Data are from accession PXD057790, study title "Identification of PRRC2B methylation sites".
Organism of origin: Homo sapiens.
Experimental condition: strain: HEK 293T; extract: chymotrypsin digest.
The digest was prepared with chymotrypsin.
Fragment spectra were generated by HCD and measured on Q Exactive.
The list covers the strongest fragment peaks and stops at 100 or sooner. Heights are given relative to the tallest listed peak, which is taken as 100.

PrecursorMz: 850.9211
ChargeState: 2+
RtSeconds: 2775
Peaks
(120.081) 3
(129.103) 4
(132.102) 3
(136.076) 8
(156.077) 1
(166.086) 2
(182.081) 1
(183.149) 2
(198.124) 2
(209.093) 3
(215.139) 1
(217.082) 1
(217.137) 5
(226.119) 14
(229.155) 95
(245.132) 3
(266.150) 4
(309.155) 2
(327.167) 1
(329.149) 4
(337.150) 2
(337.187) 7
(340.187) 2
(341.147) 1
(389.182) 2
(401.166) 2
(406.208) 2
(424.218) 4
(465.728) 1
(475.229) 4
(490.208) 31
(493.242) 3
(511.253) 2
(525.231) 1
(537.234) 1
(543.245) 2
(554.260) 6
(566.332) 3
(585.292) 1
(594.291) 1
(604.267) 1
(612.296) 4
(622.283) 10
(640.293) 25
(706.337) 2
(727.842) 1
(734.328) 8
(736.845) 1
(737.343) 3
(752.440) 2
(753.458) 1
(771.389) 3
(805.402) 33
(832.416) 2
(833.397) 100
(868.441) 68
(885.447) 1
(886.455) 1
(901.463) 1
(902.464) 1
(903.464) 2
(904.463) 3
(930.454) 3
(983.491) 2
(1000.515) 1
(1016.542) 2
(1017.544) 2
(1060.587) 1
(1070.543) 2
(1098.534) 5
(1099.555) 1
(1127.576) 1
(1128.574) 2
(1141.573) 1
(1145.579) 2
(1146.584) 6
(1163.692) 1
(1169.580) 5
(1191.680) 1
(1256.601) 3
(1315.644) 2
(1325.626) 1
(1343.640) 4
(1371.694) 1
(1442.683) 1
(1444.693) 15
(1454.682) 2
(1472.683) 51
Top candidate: MRSDPFVPPAASSEPL (prob. 99%)
Mods: none
Formula: C75H117N19O24S
Theoretical neutral mass: 1699.8240 Da
Mass error: +2.2 ppm
Matched intensity: 74%
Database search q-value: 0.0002
From protein: A-kinase anchor protein 8 (AKAP8, O43823)
Residues: 205-220
Neutral mass: 1699.828 Da
Residues the ladder does not order: M1-D4, P5-F6, P9-A10
Peak annotations: y1 = 132.102; y2 = 229.155; y8 = 771.389; y9 = 868.441; b4 = 490.208; b6 = 734.328; b7 = 833.397; b8 = 930.454; b8²⁺ = 465.728; b10 = 1098.534; b11 = 1169.580; b11²⁺ = 585.292; b12 = 1256.601; b13 = 1343.640; b14 = 1472.683; b14²⁺ = 736.845; y3-H2O = 340.187; b13-H2O = 1325.626; b14-H2O = 1454.682; b14-H2O²⁺ = 727.842; a6 = 706.337; a7 = 805.402; a10 = 1070.543; a13 = 1315.644; a14 = 1444.693; internal SE = 217.082; internal PPA = 266.150; internal PAAS = 327.167; internal PPAA = 337.187; internal SSEP = 401.166; internal PPAAS = 424.218; internal PPAASS = 511.253; internal PAASSE = 543.245; Imm-F = 120.081